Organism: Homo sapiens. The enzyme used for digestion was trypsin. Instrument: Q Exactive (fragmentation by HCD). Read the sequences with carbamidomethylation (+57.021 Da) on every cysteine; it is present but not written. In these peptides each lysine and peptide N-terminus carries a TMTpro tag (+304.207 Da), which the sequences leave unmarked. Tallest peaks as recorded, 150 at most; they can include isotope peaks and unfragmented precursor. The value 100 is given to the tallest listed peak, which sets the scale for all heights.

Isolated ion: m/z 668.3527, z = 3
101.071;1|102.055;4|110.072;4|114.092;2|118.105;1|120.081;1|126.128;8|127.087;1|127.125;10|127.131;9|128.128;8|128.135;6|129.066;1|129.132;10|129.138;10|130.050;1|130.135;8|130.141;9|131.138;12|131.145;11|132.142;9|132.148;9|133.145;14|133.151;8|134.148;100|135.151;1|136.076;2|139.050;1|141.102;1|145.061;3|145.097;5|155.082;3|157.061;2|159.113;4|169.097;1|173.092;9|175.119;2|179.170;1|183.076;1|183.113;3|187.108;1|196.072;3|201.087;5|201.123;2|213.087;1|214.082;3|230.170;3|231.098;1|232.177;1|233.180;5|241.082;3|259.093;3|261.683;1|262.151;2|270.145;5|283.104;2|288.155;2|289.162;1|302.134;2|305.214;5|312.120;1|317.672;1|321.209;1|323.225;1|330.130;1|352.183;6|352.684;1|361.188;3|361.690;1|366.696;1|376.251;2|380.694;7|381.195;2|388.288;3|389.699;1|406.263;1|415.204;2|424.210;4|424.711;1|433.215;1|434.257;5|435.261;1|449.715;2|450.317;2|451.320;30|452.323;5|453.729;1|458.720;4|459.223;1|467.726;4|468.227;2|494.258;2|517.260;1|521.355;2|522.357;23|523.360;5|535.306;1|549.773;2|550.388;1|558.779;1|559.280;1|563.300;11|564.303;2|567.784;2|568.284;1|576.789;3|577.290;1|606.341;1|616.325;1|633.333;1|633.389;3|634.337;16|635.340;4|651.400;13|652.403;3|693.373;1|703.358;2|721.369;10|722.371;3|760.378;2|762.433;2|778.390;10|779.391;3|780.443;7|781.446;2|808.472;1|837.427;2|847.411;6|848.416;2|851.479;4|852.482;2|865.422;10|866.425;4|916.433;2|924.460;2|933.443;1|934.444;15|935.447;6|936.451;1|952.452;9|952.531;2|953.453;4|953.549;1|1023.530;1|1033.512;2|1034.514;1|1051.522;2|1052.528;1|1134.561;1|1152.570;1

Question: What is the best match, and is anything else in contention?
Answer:
* EEASGSSVTAEEAK (almost certain)

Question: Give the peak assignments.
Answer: imm(E) = 102.055, tag reporter = 126.128, tag reporter = 127.125, tag reporter = 127.131, tag reporter = 128.128, tag reporter = 128.135, tag reporter = 129.132, tag reporter = 129.138, tag reporter = 130.135, tag reporter = 130.141, tag reporter = 131.138, tag reporter = 131.145, tag reporter = 132.142, tag reporter = 132.148, tag reporter = 133.145, tag reporter = 133.151, tag reporter = 134.148, tag reporter = 135.151, int. SG = 145.061, int. TA-28 = 145.097, int. TA-18 = 155.082, int. SV-28 = 159.113, int. SV-18 = 169.097, int. TA = 173.092, int. EA-18 = 183.076, int. VT-18 = 183.113, int. SV = 187.108, int. EA = 201.087, int. VT = 201.123, int. EE-28 = 231.098, int. EE-18 = 241.082, int. EE = 259.093, y2^2 = 261.683, int. SVT-18 = 270.145, int. SVT = 288.155, int. TAE = 302.134, tag ion = 305.214, int. AEE-18 = 312.120, int. AEE = 330.130, a1 = 406.263, b1 = 434.257, b1+i = 435.261, y1 = 451.320, y1+i = 452.323, y2 = 522.357, y2+i = 523.360, a2 = 535.306, b2 = 563.300, b2+i = 564.303, a3 = 606.341, b3-18 = 616.325, y10-17^2 = 633.333, y3-18 = 633.389, b3 = 634.337, b3+i = 635.340, y3 = 651.400, y3+i = 652.403, a4 = 693.373, b4-18 = 703.358, b4 = 721.369, b4+i = 722.371, b5-18 = 760.378, y4-18 = 762.433, b5 = 778.390, b5+i = 779.391, y4 = 780.443, y4+i = 781.446, a6 = 837.427, b6-18 = 847.411, b6-18+i = 848.416, y5 = 851.479, y5+i = 852.482, b6 = 865.422, b6+i = 866.425, a7 = 924.460, b7-18 = 934.444, b7-18+i = 935.447, b7-18+2i = 936.451, b7 = 952.452, y6 = 952.531, b7+i = 953.453, a8 = 1023.530, b8-18 = 1033.512, b8-18+i = 1034.514, b8 = 1051.522, b8+i = 1052.528, b9-18 = 1134.561, b9 = 1152.570